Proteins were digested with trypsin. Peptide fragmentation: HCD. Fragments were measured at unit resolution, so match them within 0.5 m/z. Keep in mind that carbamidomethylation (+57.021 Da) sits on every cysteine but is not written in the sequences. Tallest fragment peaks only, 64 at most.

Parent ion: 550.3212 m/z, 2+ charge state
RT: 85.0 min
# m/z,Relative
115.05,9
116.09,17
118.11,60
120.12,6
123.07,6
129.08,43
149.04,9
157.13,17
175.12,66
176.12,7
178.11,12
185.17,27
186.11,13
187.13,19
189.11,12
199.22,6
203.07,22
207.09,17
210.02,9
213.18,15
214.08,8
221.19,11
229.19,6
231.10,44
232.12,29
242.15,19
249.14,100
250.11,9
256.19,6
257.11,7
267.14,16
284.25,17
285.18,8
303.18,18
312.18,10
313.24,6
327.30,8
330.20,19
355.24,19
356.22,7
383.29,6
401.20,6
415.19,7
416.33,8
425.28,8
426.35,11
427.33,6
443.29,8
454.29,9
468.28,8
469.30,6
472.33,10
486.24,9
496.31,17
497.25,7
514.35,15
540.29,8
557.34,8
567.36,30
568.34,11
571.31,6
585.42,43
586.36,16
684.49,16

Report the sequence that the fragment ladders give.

With m/z 550.3212 and charge 2+, the precursor has a neutral mass of 1098.628 Da.

y series, reading in from the C-terminus, initial value water plus a proton (19.018):
y1 118.11: +99.09 = V
y2 175.12: +57.01 = G
y3 232.12: +57.00 = G
y4 303.18: +71.06 = A
y5 416.33: +113.15 = L/I
y7 586.36: +170.03 = a gap consistent with A + V, or G + L/I
Gap from the last y ion to MH+: 513.28 = a gap, not read here

b series, reading in from the N-terminus, initial value a proton (1.007):
b2 231.10: +230.09 = a gap consistent with D + D, or E + T, or M + V
b3 330.20: +99.10 = V
b4 443.29: +113.09 = L/I
b5 514.35: +71.06 = A
b6 585.42: +71.07 = A
b7 684.49: +99.07 = V

Result: [gap 230.09]VLAAVLAGGV, incomplete where a mass is shown. L = Leu or Ile.

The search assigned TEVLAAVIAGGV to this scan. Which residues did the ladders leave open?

Gap 230.09 -> TE (230.090)
Whole peptide: calculated 1098.628 Da, measured 1098.628.

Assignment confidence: 99%
Fragment assignments: 118.11 -> y1; 157.13 -> y2-H2O; 175.12 -> y2; 203.07 -> a2; 213.18 -> b2-H2O; 231.10 -> b2; 232.12 -> y3; 303.18 -> y4; 312.18 -> b3-H2O; 330.20 -> b3; 415.19 -> a4; 416.33 -> y5; 425.28 -> b4-H2O; 443.29 -> b4; 486.24 -> a5; 496.31 -> b5-H2O; 497.25 -> b5-H2O 13C; 514.35 -> b5; 557.34 -> a6; 567.36 -> b6-H2O; 568.34 -> b6-H2O 13C; 585.42 -> b6; 586.36 -> y7; 684.49 -> b7